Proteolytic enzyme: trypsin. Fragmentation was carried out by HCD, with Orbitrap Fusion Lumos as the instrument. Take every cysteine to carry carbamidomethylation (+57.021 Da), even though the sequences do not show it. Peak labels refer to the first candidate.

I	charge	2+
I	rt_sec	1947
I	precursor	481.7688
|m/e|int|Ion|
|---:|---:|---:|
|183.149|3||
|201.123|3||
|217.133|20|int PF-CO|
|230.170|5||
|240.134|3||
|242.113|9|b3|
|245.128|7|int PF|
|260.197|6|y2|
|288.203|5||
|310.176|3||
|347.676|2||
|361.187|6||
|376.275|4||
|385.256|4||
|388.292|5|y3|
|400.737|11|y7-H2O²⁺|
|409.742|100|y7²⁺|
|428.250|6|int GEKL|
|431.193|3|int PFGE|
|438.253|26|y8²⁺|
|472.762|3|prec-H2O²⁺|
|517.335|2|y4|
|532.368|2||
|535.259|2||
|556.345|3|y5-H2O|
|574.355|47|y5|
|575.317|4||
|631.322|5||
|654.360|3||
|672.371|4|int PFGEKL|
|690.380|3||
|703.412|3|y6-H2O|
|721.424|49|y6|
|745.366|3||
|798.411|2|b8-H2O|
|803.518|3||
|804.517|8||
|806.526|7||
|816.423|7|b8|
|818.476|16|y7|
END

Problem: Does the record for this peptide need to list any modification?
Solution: Modifications to report: none.

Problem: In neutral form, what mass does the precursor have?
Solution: (m/z − 1.00728) × 2 = 961.523 Da.

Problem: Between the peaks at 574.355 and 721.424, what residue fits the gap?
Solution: Measured gap 147.069 versus residue mass 147.068: a match to phenylalanine (F).

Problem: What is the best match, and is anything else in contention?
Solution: SGPFGEKLK
Assignment confidence: very strong, 99%

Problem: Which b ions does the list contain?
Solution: b3 and b8.

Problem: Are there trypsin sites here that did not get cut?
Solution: The enzyme failed to cut after K7, giving a count of 1.

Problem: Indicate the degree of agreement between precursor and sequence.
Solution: The theoretical m/z is 481.7689, which gives an error of -0.2 ppm.